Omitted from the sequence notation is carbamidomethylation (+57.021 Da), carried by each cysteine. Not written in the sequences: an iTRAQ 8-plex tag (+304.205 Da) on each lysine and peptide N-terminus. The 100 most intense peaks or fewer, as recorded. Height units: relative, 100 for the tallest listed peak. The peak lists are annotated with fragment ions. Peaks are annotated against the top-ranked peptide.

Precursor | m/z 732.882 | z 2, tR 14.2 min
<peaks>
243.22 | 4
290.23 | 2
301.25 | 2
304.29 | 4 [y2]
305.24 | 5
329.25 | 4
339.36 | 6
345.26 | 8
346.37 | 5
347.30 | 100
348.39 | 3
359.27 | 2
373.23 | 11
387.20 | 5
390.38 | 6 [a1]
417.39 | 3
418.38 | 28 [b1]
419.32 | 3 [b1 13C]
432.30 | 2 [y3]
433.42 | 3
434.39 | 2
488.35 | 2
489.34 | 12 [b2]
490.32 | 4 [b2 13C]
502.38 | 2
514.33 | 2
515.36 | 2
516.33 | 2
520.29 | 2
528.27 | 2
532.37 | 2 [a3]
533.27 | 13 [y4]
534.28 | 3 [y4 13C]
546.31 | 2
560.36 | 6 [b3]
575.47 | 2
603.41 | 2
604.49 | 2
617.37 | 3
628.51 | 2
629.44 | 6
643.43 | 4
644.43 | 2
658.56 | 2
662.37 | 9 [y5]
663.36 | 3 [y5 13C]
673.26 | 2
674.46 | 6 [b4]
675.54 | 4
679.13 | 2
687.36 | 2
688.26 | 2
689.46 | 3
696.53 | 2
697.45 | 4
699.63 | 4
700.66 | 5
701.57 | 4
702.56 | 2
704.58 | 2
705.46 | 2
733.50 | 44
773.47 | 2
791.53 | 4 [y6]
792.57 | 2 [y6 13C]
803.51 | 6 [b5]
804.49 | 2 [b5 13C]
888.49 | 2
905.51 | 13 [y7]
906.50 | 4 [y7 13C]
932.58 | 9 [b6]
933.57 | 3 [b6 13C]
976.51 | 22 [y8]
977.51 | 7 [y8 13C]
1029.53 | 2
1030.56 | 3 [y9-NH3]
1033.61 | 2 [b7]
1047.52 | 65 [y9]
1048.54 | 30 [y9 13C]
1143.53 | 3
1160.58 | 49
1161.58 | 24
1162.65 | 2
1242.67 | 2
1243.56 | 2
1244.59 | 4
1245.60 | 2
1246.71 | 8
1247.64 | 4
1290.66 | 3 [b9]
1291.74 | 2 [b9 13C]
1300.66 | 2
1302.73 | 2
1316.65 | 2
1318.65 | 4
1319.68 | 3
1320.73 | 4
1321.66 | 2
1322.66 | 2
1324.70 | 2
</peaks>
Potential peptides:
  IAANEETQER (prob. 0.99)
Mods: only the fixed ones | Intensity explained: 40% | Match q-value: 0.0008 | Source protein: Nuclear autoantigenic sperm protein (Nasp, Q66HD3) | Location: 446-455 | Observed mass: 1463.749 Da

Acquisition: This one is from Rattus rattus. Recorded for this sample: material: INS-1E insulinoma cells; strain: INS-1E. Enzymatic digestion was performed using trypsin. Acquired on LTQ Orbitrap Velos with CID. Expect fragment mass errors of up to 0.5 m/z.